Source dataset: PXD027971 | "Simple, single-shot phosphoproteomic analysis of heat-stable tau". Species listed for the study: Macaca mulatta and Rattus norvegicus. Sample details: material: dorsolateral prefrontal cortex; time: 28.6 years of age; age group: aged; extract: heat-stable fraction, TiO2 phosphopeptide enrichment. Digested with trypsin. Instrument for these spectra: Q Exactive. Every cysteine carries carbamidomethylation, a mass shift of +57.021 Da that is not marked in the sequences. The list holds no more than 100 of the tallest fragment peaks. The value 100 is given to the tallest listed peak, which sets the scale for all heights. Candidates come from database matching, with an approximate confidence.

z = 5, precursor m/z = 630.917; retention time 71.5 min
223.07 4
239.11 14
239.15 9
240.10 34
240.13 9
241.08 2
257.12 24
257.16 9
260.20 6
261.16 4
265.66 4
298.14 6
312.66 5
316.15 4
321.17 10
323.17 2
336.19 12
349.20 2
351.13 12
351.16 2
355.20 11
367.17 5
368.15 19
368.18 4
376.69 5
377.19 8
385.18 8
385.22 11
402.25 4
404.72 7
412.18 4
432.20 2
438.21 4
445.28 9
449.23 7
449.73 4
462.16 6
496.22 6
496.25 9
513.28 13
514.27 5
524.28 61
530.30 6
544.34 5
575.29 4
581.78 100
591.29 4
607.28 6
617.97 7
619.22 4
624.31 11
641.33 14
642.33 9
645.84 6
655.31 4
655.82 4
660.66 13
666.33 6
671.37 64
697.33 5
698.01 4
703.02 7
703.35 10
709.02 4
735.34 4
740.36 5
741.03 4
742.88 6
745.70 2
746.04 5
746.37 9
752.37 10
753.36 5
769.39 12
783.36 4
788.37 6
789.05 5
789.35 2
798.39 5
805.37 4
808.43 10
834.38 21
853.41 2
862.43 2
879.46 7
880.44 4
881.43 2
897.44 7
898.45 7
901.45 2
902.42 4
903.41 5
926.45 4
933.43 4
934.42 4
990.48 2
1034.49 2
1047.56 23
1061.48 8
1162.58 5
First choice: KQQQQQQQQQQQQGHKDPAAHPEGQLK isolated at M+1 (moderate, 65%); alternatively something else (very weak, 35%)
Neutral mass: 3149.549 Da (M+1 peak)
What each peak is: 671.37 -> y6, 524.28 -> y10^2+, 257.12 -> int. QQ, 1047.56 -> y10, 641.33 -> b5, 513.28 -> b4, 769.39 -> b6, 336.19 -> y6^2+, 385.22 -> b3, 624.31 -> b5-NH3, 752.37 -> b6-NH3, 808.43 -> y7, 321.17 -> b5^2+, 257.16 -> b2, 445.28 -> y4, 240.13 -> b2-NH3, 239.15 -> b2-H2O, 496.25 -> b4-NH3, 377.19 -> int. PAAH, 385.18 -> int. QQQ, 404.72 -> y7^2+, 879.46 -> y8, 898.45 -> b7 M+1, 449.23 -> b7^2+, 897.44 -> b7, 742.88 -> y14^2+, 260.20 -> y2, 666.33 -> y18^3+, 645.84 -> y12^2+, 312.66 -> b5-NH3^2+, 798.39 -> y15-NH3^2+, 1162.58 -> y11, 376.69 -> b6-NH3^2+, 709.02 -> y19^3+, 902.42 -> b23^3+, 880.44 -> b7-NH3, 412.18 -> int. PEGQ, 438.21 -> int. GHKD, 926.45 -> y17-NH3^2+, 862.43 -> y8-NH3, 990.48 -> y18-NH3^2+